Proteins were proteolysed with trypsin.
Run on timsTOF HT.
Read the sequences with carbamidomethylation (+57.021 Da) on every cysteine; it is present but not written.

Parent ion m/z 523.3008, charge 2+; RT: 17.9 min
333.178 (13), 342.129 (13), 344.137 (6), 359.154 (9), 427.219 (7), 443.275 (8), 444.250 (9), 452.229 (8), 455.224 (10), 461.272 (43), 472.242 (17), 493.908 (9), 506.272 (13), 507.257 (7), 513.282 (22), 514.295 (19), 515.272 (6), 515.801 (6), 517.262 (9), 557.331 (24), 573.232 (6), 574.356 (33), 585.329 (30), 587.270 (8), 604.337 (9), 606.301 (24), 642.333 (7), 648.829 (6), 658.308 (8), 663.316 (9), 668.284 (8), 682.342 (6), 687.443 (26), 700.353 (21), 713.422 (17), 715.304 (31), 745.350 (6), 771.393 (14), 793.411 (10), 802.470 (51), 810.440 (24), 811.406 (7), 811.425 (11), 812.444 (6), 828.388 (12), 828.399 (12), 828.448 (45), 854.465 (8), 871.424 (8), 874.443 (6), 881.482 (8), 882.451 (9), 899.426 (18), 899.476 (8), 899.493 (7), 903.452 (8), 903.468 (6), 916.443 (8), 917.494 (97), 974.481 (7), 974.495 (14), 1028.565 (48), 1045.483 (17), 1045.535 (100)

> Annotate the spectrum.
917.49 (y8+) | 802.47 (y7+) | 828.45 (b7+) | 461.27 (y4+) | 574.36 (y5+) | 585.33 (b5+) | 687.44 (y6+) | 810.44 (b7-H2O+) | 557.33 (y5-NH3+) | 514.30 (prec-H2O++) | 713.42 (b6+) | 472.24 (b4+) | 333.18 (y3+) | 342.13 (b3-NH3+) | 811.43 (b7-NH3+) | 359.15 (b3+) | 444.25 (y4-NH3+) | 882.45 (b8-NH3+) | 899.48 (b8+) | 881.48 (b8-H2O+)

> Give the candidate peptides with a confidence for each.
KDDLIKDAK, near certain, 99%

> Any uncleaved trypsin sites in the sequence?
2, on the C-terminal side of K1 and K6.

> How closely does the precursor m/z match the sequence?
That is an error of +5.3 ppm, since the calculated m/z is 523.2980.

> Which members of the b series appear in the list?
b3, b4, b5, b6, b7 and b8.